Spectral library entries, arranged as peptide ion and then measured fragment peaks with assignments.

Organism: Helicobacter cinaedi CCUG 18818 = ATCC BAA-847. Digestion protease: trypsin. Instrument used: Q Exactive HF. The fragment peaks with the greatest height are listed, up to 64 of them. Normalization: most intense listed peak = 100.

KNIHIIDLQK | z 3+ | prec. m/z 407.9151
101.071 15 imm. Q
102.055 7
110.072 73 imm. H
120.081 52
129.102 100 y1-18
130.086 41 y1-17
136.076 12
147.113 40 y1
158.093 8
175.119 13
199.180 15
200.139 16
201.123 17 internal-ID-28
207.113 8
214.350 8
215.114 7
223.156 10 internal-IH-28
224.637 20
226.119 19 b2-17
229.118 20 internal-ID
232.140 41
238.634 12 b4-17^2
240.134 15
242.150 12 internal-LQ
244.166 8
251.151 20 internal-IH
257.162 15 y2-18
258.144 31 y2-17
275.171 15 y2
302.084 11
304.006 8
319.111 8
339.201 20 b3-17
342.204 16 internal-IID
345.226 10
353.219 7
356.228 11 b3
365.195 17 internal-NIH
388.255 27 y3
393.186 14
403.184 10
403.685 15
417.744 21 b7^2
433.756 16 y7^2
448.266 15
465.293 17 a4
467.705 9
468.207 10
475.278 8 b4-18
476.262 45 b4-17
478.277 10 internal-NIHI
479.264 17 internal-HIID
493.289 65 b4
503.282 39 y4
547.321 7 y9^2
589.342 12 b5-17
592.344 10
606.370 20 b5
616.368 44 y5
706.386 18
729.446 20 y6
817.452 15 b7-17
834.484 15 b7
866.508 11 y7
Assignment confidence: 99%

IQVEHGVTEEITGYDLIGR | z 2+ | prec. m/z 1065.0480
110.072 18 imm. H
129.102 7
131.118 7
175.119 11 y1
178.135 6
195.088 10 internal-HG
214.206 9
232.139 15 y2
242.150 53 b2
267.110 13 internal-EH
294.157 9 internal-HGV
304.035 10
324.132 8 internal-EHG
341.219 19 b3
366.178 8 internal-VEH
377.193 6
400.258 11
423.200 9 internal-VEHG
453.241 7 b4-17
458.310 48 y4
470.263 10 b4
522.270 7
562.298 6
573.336 10 y5
579.329 21 a5
589.315 6 b5-18
607.322 22 b5
664.342 31 b6
735.417 11 a7
736.410 8
763.410 31 b7
793.417 20 y7
821.415 10 y15-18^2
830.421 62 y15^2
877.432 6 y8-17
885.937 8 y16-18^2
894.466 40 y8
894.941 8 y16^2
895.457 17
917.462 8
944.475 15 y17^2
994.492 6
999.999 11 y18-17^2
1007.554 27 y9
1008.539 14
1047.519 8
1056.043 14 parent-18^2
1122.542 9 b10
1136.592 22 y10
1190.056 6
1235.621 9 b11
1240.087 6
1265.637 24 y11
1318.650 6 b12-18
1366.687 81 y12
1381.666 7
1465.761 25 y13
1504.751 6 y14-18
1522.777 100 y14
1659.832 33 y15
1660.814 16
1671.780 10 b15
1788.881 16 y16
1887.934 9 y17
Assignment confidence: 99%

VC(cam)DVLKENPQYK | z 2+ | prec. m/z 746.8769
101.107 4 imm. K
109.413 3
110.072 33
111.736 5
115.087 8
117.102 21
129.103 57 y1-18
130.086 24 y1-17
133.044 6 imm. C(cam)
136.076 26 imm. Y
143.119 5
147.113 26 y1
175.118 5
193.109 9
202.081 8
220.310 6
226.119 13 internal-PQ
232.111 14 a2
243.081 13
260.106 32 b2
269.106 8
272.089 7
276.065 20 internal-C(cam)D
278.153 10
284.124 16
304.022 51
310.176 30 y2
347.136 8 a3
355.632 10
364.638 10
372.183 8
375.133 100 b3
400.155 10
403.140 12
446.208 13 a4
474.206 20 b4
488.214 10 internal-C(cam)DVL
535.290 43 y4
558.189 8
619.865 6
644.275 9
649.330 18 y5
651.295 9
697.347 18 y11^2
728.271 15
729.259 10
737.349 7
760.361 7 y6-18
778.370 27 y6
799.303 10
811.322 22
817.306 8
844.420 7 b7
859.388 7
906.468 51 y7
958.455 12 b8
975.388 7
1002.539 9 y8-17
1019.558 41 y8
1118.632 13 y9
1233.641 34 y10
Assignment confidence: 99%

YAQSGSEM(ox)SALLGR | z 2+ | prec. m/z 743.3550
101.072 42 imm. Q
120.081 26
129.102 19
136.076 94 imm. Y
153.103 16
171.077 9
175.120 12 y1
185.165 18
186.087 10
187.072 13
198.088 9 internal-QS-18
199.072 11
200.103 12 internal-AQ
201.106 42
207.113 60 a2
213.160 10
216.097 12 internal-QS
226.119 14
229.101 53
232.141 52 y2
235.107 37 b2
244.130 10
258.109 9
287.135 7 internal-AQS
292.132 8
297.120 14
298.104 8
300.136 22
304.031 14
315.131 18
316.117 9
335.148 11
345.225 35 y3
363.167 16 b3
389.186 46
411.192 16
426.164 10
458.309 25 y4
494.235 8
512.245 8
529.346 17 y5
585.309 34
585.797 7
616.381 35 y6
617.295 29 y12-18^2
699.415 19 y7-64
751.338 9
763.412 22 y7
810.440 7
828.465 17
892.461 11 y8
915.489 23 y9-64
972.513 52 y10-64
979.482 17 y9
1036.511 45 y10
1041.519 8
1059.544 100 y11-64
1079.534 11
1096.553 10
1105.539 9 y11-18
1123.545 75 y11
1170.585 14
1187.604 16 y12-64
1251.589 9 y12
Assignment confidence: 99%

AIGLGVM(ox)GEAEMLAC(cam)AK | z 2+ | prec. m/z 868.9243
101.072 13
110.071 27
120.081 55
129.102 67 y1-18
130.086 21 y1-17
136.076 25
143.118 20 internal-IG-28
147.113 41 y1
157.133 52 a2
171.113 17 internal-IG
175.119 17
185.129 34 b2
187.070 12 internal-GE
187.088 14
201.088 13 internal-EA
201.123 11 y2-17
207.114 16
212.104 11
217.137 12
218.150 19 y2
228.134 34 internal-GLG
235.107 12
241.083 11
242.150 100 b3
243.109 31
246.179 12
294.149 12
296.195 15
299.170 36
299.206 21
304.004 43
304.047 21
304.134 12 internal-GVM(ox)
327.240 21
370.247 15
378.180 61 y3
384.262 21
390.178 14
398.238 16
429.118 12
449.216 52 y4
467.216 14
483.328 11
562.302 37 y5
585.272 12
614.262 13
693.337 47 y6
822.388 41 y7
824.361 12
826.398 14
893.422 64 y8
939.384 18
1010.396 17
1044.506 16 b11
1062.525 14
1072.512 17
1079.485 66 y10
1162.526 49 y11-64
1206.624 12
1226.544 48
1227.522 29
1302.632 20
1318.609 33 y13-64
1382.614 27 y13
Assignment confidence: 99%